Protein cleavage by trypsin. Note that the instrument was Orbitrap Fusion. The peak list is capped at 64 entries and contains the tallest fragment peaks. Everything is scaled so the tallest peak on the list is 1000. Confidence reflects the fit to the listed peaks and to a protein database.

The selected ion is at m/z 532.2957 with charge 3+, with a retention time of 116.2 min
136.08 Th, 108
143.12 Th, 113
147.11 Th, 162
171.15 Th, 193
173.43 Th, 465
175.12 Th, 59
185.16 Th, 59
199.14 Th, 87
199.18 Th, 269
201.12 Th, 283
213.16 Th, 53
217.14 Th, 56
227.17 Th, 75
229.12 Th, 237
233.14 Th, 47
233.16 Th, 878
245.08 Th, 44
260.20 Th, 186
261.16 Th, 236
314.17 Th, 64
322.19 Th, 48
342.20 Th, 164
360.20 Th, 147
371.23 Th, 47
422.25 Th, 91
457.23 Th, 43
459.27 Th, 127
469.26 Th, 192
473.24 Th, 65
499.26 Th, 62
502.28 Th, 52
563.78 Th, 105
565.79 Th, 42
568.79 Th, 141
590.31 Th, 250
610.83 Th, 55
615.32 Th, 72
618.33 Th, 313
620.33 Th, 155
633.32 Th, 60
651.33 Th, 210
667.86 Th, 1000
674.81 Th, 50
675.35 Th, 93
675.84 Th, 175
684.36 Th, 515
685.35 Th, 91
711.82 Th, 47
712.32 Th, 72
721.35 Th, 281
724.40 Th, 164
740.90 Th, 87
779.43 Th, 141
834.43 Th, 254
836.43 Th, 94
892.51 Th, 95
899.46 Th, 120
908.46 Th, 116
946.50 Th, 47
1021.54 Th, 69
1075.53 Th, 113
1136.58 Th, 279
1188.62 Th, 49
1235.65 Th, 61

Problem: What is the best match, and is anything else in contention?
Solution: FIVVDELKFDEIK
Conf.: very high

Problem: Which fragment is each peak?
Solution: 147.11 -> y1 | 171.15 -> internal-VV-CO | 185.16 -> internal-IV-CO | 199.14 -> internal-VV | 213.16 -> internal-IV | 233.16 -> a2 | 245.08 -> internal-DE | 260.20 -> y2 | 261.16 -> b2 | 314.17 -> internal-VVD | 371.23 -> y3-H2O | 457.23 -> internal-VDEL | 502.28 -> y8-H2O(2+) | 568.79 -> y9(2+) | 618.33 -> y10(2+) | 633.32 -> y5-H2O | 651.33 -> y5 | 667.86 -> y11(2+) | 685.35 -> b6-H2O | 724.40 -> y12(2+) | 779.43 -> y6 | 892.51 -> y7 | 1136.58 -> y9 | 1188.62 -> b10-H2O | 1235.65 -> y10

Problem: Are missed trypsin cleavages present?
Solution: Uncut after K8; total 1.

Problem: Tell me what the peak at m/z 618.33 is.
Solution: The peak at m/z 618.33 is assigned to y10(2+), which represents the last 10 residues (VDELKFDEIK), charge 2+.

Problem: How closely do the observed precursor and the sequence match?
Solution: Since the calculated m/z is 532.2957, the error works out to -0.1 ppm.